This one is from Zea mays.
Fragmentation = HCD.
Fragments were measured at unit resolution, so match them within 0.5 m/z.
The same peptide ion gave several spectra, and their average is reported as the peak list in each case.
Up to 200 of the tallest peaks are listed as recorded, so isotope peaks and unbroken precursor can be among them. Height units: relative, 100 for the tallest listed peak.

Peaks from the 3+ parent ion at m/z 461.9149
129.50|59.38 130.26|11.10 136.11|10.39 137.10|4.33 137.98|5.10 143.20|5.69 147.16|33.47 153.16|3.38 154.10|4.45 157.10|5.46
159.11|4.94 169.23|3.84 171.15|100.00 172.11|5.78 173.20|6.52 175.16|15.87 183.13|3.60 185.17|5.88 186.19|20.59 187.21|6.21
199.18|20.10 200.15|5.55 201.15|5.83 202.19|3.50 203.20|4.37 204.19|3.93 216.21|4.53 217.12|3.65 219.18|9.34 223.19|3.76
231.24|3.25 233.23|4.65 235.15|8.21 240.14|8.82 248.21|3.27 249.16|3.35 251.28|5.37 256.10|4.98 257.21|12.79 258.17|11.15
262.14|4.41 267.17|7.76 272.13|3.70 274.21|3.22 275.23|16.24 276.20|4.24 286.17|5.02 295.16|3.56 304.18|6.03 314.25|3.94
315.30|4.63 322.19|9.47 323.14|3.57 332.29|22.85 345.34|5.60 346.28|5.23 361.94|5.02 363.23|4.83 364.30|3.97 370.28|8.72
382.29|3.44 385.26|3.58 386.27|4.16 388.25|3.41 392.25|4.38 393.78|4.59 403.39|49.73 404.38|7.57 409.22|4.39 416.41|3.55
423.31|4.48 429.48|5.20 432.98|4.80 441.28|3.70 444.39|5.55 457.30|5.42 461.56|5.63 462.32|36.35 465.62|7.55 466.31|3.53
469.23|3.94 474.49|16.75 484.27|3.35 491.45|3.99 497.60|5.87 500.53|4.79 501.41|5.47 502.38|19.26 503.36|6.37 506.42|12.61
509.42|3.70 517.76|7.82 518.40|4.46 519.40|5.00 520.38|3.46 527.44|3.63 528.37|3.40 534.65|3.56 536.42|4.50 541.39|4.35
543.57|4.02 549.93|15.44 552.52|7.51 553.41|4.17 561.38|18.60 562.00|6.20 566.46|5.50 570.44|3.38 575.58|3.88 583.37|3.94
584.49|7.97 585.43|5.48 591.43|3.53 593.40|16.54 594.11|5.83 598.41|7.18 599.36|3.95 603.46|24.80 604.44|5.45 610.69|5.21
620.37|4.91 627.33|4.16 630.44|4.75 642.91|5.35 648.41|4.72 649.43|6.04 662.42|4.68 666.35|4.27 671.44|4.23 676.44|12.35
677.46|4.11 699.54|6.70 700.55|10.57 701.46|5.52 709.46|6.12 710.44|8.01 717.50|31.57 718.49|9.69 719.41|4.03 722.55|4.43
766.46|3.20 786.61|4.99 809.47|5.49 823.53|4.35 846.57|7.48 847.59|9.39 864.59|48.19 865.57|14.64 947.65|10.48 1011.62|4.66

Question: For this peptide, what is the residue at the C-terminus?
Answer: Lysine, symbol K.

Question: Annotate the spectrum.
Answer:
147.16 y1+
275.23 y2+
332.29 y3+
403.39 y4+
502.38 y5+
603.46 y6+
717.50 y7+
240.14 y7+++
864.59 y8+
1011.62 y9+
506.42 y9++
549.93 y10++
593.40 y11++
199.18 b2+
286.17 b3+
257.21 y2-H2O+
171.15 a2+
404.38 y4+ M+1
503.36 y5+ M+1
604.44 y6+ M+1
718.49 y7+ M+1
865.57 y8+ M+1

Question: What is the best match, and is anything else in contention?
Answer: VVSSM[+15.9949]FNTVAGKK
P(correct): 99%
Close rivals: none